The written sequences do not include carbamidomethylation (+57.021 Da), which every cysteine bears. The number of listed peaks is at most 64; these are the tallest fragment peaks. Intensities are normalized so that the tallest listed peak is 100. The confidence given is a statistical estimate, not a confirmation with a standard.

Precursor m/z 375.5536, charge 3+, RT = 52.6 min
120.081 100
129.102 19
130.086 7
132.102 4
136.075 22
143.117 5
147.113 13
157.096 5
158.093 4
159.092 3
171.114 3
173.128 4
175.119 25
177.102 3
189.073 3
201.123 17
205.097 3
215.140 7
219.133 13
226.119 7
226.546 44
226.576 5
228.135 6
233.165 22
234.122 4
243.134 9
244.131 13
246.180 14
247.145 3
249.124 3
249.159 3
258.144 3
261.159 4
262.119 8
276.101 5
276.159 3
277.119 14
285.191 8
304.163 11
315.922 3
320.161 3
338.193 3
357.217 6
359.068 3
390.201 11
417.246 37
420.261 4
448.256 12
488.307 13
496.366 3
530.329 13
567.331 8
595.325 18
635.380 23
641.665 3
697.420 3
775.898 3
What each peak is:
* 175.12 = y1 +R
* 304.16 = y2 +E
* 417.25 = y3 +I
* 530.33 = y4 +I
* 285.19 = b3 +KGV
* 448.26 = b4 +Y
* 595.33 = b5 +F
* 158.09 = y1-NH3
* 420.26 = a4
* 567.33 = a5
* 129.10 = int(GV-CO)
* 157.10 = int(GV)
* 215.14 = int(IE-CO)
* 233.17 = int(FI-CO)
* 243.13 = int(IE)
* 261.16 = int(FI)
* 320.16 = int(GVY)
* 120.08 = imm(F)
* 136.08 = imm(Y)
Possible sequences:
#1 KGVYFIIER [almost certain]
PTMs: none
Chemical formula: C54H85N13O13
Error: -0.0 ppm
Bonds covered: 6 of 8
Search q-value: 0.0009
Neutral mass: 1123.639 Da
Order not shown by the fragments: K1-V3

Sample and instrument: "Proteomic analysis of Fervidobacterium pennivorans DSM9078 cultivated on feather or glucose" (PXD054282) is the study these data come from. Species: Fervidobacterium pennivorans DSM 9078. Sample conditions: strain: DSM 9078; genome: CP003260. The protease here was trypsin. The mass spectrometer used for acquisition was Orbitrap Exploris 480.